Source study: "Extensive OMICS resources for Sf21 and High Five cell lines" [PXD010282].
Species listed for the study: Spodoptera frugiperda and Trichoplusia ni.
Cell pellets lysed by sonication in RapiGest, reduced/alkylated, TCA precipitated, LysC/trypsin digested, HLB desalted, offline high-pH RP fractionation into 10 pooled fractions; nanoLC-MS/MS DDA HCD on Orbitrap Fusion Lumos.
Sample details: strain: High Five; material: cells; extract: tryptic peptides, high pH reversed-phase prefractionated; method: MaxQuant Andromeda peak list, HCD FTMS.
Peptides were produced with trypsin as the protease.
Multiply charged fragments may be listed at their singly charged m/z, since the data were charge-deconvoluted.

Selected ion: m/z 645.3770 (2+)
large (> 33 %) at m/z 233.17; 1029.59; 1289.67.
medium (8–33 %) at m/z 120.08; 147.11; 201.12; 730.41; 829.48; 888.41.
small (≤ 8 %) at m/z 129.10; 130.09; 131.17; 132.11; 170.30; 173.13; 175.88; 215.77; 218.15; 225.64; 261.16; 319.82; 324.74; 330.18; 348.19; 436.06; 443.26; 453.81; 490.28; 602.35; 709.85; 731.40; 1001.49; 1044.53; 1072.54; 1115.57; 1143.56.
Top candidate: FLSLVQDIQVK
Estimated probability: 65%
Not ruled out: FLSLVQDLQVK (prob. 35%)
I/L variants: identical fragment masses.
Measured neutral mass: 1288.739 Da
Peak assignments, assuming the first: y(9)+ (1029.59); a(2)+ (233.17); F immonium (120.08); y(7)+ (829.48); y(6)+ (730.41); y(1)+ (147.11); LS internal (201.12); b(2)+ (261.16); y(1)-H2O+ (129.10); y(5)+ (602.35); b(3)-H2O+ (330.18); y(1)-NH3+ (130.09); b(3)+ (348.19); LS-CO internal (173.13)